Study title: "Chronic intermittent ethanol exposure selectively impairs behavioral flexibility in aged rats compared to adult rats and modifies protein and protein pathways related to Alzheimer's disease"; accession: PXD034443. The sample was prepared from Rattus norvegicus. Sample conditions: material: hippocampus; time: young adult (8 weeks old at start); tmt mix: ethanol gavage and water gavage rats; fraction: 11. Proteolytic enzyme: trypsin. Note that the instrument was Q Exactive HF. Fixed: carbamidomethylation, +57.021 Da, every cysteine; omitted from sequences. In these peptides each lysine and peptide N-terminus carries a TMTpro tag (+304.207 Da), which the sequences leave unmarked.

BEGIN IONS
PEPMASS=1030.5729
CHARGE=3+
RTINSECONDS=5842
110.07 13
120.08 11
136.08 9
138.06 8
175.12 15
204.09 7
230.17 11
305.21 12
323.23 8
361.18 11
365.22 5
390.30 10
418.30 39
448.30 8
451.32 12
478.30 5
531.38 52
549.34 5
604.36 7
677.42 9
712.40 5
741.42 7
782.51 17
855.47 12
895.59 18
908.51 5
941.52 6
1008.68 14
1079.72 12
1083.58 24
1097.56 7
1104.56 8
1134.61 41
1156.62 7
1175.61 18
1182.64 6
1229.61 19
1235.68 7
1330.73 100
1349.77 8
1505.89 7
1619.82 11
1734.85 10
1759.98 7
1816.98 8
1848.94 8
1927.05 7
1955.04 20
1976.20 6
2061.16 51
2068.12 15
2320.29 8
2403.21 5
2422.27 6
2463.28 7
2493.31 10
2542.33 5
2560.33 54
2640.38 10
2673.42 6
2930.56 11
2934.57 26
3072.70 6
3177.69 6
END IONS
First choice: ILPPGLLAYLDSSDPVPEKDADR
Assignment confidence: 99%
Alternatives: none found
PTMs: only the fixed ones | Calculated monoisotopic mass: 3088.6942 Da | Precursor error: +0.9 ppm | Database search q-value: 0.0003 | Protein: DnaJ heat shock protein family (Hsp40) member C13 (Dnajc13, A0A8I6AFJ7) | Measured neutral mass: 3088.697 Da | Residues the ladder does not order: P3-G5, Y9-L10, S12-D14, P15-V16, P17-E18, K19-D20, A21-D22
Explained peaks: [(175.12, "y1"), (361.18, "y3"), (908.51, "y5"), (1134.61, "y7"), (1330.73, "y9"), (1619.82, "y12"), (1734.85, "y13"), (418.30, "b1"), (531.38, "b2"), (782.51, "b5"), (895.59, "b6"), (1008.68, "b7"), (1079.72, "b8"), (1759.98, "b14"), (390.30, "a1"), (365.22, "int. LPPG"), (478.30, "int. PPGLL"), (549.34, "int. PPGLLA"), (136.08, "imm(Y)"), (305.21, "tag ion")]